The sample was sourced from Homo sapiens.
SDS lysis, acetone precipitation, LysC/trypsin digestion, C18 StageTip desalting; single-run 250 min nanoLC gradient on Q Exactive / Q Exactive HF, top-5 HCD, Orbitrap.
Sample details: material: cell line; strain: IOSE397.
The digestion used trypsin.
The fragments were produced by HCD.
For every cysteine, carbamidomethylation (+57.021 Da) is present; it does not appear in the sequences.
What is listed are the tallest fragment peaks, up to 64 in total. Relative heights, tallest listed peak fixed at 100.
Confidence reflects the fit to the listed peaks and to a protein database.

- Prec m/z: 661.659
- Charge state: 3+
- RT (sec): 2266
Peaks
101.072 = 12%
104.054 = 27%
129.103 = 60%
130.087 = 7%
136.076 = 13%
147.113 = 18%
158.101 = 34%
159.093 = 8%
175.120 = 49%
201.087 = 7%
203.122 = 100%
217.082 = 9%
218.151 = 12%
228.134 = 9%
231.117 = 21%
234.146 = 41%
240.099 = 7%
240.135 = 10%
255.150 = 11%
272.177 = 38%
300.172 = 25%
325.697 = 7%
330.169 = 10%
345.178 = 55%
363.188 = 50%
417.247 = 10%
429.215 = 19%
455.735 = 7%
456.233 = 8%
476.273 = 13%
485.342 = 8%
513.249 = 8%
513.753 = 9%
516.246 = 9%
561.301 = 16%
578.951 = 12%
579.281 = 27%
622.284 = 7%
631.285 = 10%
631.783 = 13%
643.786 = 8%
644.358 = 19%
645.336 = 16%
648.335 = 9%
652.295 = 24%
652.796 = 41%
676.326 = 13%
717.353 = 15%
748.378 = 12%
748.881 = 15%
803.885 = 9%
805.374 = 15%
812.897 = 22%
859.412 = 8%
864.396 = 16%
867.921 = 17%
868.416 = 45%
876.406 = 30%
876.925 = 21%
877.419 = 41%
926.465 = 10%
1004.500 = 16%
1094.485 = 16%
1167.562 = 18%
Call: MVQEAEKYKAEDEKQ(+0.98)R [near certain, 99%]
Mods: deamidation on Q15
Molecular formula: C83H135N23O31S
Explained intensity: 42%
Bonds covered: 12 of 15
Protein match: Heat shock cognate 71 kDa protein (HSPA8, P11142)
Organism: Homo sapiens
Measured neutral mass: 1981.955 Da
Interpreted peaks:
* 175.120 = y1
* 561.301 = y4
* 676.326 = y5
* 805.374 = y6
* 876.406 = y7
* 1004.500 = y8
* 1167.562 = y9
* 648.335 = y10++
* 748.378 = y12++
* 812.897 = y13++
* 876.925 = y14++
* 926.465 = y15++
* 231.117 = b2
* 803.885 = y13-H2O++
* 867.921 = y14-H2O++
* 868.416 = y14-NH3++
* 203.122 = a2
* 101.072 = Q immonium
* 104.054 = M immonium
* 136.076 = Y immonium
* 748.881 = y12++ iso1
* 877.419 = y14++ iso1